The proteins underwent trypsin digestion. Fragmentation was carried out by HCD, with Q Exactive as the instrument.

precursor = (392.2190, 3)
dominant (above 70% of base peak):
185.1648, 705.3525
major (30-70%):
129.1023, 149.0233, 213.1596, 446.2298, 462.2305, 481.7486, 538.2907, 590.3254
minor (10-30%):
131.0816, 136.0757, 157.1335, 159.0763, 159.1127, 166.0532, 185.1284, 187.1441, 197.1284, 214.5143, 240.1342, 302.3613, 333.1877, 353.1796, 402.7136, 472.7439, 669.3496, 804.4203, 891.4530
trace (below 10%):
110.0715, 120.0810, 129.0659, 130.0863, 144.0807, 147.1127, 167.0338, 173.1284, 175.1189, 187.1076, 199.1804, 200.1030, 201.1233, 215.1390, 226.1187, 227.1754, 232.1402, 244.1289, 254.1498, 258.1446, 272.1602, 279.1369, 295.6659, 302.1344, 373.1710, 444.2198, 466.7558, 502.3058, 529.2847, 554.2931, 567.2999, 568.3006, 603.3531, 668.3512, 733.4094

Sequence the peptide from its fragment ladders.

From precursor m/z 392.2190 and charge 3+, the neutral mass comes to 1173.635 Da.

y ladder as read from the C-terminus, with water plus a proton (19.018) as the base:
y1 175.1189: +156.1011 = R
y2 232.1402: +57.0213 = G
y3 333.1877: +101.0475 = T
y4 462.2305: +129.0428 = E
y5 590.3254: +128.0949 = K
y6 705.3525: +115.0271 = D
y7 804.4203: +99.0678 = V
y8 891.4530: +87.0327 = S
MH+ - last y ion: 283.19 = residues not identified by this step

These singly charged ions give only part of the sequence: (283.19 Da)SVDKETGR.

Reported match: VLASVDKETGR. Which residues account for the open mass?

283.19 Da is VLA, whose residues add up to 283.190.
Peptide mass: 1173.635 Da (calculated).

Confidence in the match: 0.99
Fragment matches:
m/z 131.08: int AS-28
m/z 157.13: int LA-28
m/z 159.08: int AS
m/z 159.11: int SV-28
m/z 175.12: y1
m/z 185.13: int LA
m/z 185.16: a2
m/z 187.11: int SV
m/z 213.16: b2
m/z 232.14: y2
m/z 240.13: int KE-18
m/z 244.13: int DK
m/z 254.15: int LAS-18
m/z 258.14: int KE
m/z 272.16: int LAS
m/z 295.67: y5^2
m/z 302.13: int SVD
m/z 333.19: y3
m/z 353.18: y6^2
m/z 373.17: int DKE
m/z 402.71: y7^2
m/z 444.22: y4-18
m/z 446.23: y8^2
m/z 462.23: y4
m/z 472.74: y9-18^2
m/z 481.75: y9^2
m/z 529.28: y10-18^2
m/z 538.29: y10^2
m/z 590.33: y5
m/z 705.35: y6
m/z 804.42: y7
m/z 891.45: y8